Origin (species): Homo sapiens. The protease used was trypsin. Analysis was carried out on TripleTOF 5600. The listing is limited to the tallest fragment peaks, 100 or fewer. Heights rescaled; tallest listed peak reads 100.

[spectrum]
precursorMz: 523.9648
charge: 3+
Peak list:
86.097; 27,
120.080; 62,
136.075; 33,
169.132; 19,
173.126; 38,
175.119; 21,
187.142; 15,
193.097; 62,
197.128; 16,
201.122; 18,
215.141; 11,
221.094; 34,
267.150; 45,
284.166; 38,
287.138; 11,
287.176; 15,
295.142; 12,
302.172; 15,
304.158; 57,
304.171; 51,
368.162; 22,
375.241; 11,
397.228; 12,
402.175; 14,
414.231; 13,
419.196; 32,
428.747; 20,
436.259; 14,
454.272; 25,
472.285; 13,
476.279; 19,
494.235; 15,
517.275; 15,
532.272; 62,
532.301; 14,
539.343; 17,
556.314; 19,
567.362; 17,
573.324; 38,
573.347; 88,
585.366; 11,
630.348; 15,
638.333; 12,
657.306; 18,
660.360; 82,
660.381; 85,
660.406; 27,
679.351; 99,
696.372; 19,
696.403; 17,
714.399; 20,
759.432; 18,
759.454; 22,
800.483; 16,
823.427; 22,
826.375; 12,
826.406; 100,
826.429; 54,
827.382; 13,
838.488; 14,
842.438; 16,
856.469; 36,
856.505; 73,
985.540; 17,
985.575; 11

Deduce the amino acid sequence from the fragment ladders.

For the precursor at m/z 523.9648 in charge state 3+, the neutral mass is 1568.873 Da.

y-ion ladder, read starting at the C-terminus, from H2O plus a proton (19.018):
y1 175.119: +156.101 = R
y3 375.241: +200.122 = a mass that would fit L/I + S, or T + V
y4 476.279: +101.038 = T
y5 573.347: +97.068 = P
y6 660.360: +87.013 = S
y7 759.432: +99.072 = V
y8 856.505: +97.073 = P
y9 985.540: +129.035 = E
Gap between the last y ion and the whole peptide (MH+): 584.34 = an unresolved gap

For the b series, read from the N-terminus and start from a proton (1.007):
b2 201.122: +200.115 = a mass that would fit L/I + S, or T + V
b3 302.172: +101.050 = T
b5 472.285: +170.113 = a mass that would fit A + V, or G + L/I
b6 585.366: +113.081 = L/I
b7 714.399: +129.033 = E

Combined: <gap 200.115>T<gap 170.113>LEPVSPT<gap 200.122>R. These steps give only the mass of each gap. Mass does not tell L from I, so L stands for either.

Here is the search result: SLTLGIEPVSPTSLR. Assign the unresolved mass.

200.115: SL, 200.116 by calculation
170.113: LG, 170.106 by calculation
200.122: SL, 200.116 by calculation
Whole peptide: calculated 1568.877 Da, measured 1568.873.

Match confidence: secure, 99%
Assigned peaks:
* 86.097 = imm(L/I)
* 173.126 = a2+
* 175.119 = y1+
* 201.122 = b2+
* 284.166 = b3-H2O+
* 287.176 = y5++
* 302.172 = b3+
* 375.241 = y3+
* 428.747 = y8++
* 454.272 = b5-H2O+
* 472.285 = b5+
* 476.279 = y4+
* 556.314 = y5-NH3+
* 573.347 = y5+
* 585.366 = b6+
* 660.360 = y6+
* 696.403 = b7-H2O+
* 714.399 = b7+
* 759.432 = y7+
* 838.488 = y8-H2O+
* 856.505 = y8+
* 985.540 = y9+